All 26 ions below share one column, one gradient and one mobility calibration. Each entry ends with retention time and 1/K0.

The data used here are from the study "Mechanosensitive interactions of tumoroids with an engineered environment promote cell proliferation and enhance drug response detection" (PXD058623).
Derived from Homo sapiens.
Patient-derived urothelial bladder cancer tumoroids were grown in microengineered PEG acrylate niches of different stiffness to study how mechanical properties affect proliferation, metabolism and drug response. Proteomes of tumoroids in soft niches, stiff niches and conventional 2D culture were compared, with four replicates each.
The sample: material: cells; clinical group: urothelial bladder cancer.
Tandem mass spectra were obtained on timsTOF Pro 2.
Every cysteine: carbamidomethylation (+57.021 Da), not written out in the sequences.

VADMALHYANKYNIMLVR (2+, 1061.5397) RT 31.3 min; 1/K0 = 1.229
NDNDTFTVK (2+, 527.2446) RT 13.7 min; 1/K0 = 0.801
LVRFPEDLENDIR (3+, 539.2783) RT 31.5 min; 1/K0 = 0.800
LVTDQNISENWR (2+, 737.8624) RT 24.0 min; 1/K0 = 0.964
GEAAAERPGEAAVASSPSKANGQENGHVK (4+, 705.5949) RT 8.0 min; 1/K0 = 0.926
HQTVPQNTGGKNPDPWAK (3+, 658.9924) RT 11.8 min; 1/K0 = 0.872
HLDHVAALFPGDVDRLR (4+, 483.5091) RT 28.1 min; 1/K0 = 0.826
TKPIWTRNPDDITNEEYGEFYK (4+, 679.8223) RT 28.7 min; 1/K0 = 0.855
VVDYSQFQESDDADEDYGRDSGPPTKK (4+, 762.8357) RT 18.4 min; 1/K0 = 0.902
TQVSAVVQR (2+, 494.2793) RT 11.1 min; 1/K0 = 0.793
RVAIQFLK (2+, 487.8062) RT 22.9 min; 1/K0 = 0.813
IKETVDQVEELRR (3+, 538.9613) RT 15.0 min; 1/K0 = 0.773
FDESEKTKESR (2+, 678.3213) RT 5.2 min; 1/K0 = 0.925
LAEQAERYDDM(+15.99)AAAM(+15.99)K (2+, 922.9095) RT 10.8 min; 1/K0 = 1.119
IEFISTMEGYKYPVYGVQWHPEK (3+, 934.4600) RT 34.6 min; 1/K0 = 1.086
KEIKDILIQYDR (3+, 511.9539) RT 24.8 min; 1/K0 = 0.803
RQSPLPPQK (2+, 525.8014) RT 6.9 min; 1/K0 = 0.796
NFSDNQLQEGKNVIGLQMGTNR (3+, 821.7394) RT 29.3 min; 1/K0 = 1.017
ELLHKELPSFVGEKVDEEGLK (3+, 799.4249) RT 27.5 min; 1/K0 = 1.028
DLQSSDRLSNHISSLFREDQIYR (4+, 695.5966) RT 31.6 min; 1/K0 = 0.921
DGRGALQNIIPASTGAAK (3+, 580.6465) RT 25.8 min; 1/K0 = 0.833
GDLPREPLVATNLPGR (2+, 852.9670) RT 26.1 min; 1/K0 = 1.059
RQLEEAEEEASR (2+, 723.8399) RT 8.7 min; 1/K0 = 0.927
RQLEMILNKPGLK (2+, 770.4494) RT 20.3 min; 1/K0 = 1.018
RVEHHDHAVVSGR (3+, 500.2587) RT 5.6 min; 1/K0 = 0.758
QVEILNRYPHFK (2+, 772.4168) RT 22.2 min; 1/K0 = 1.022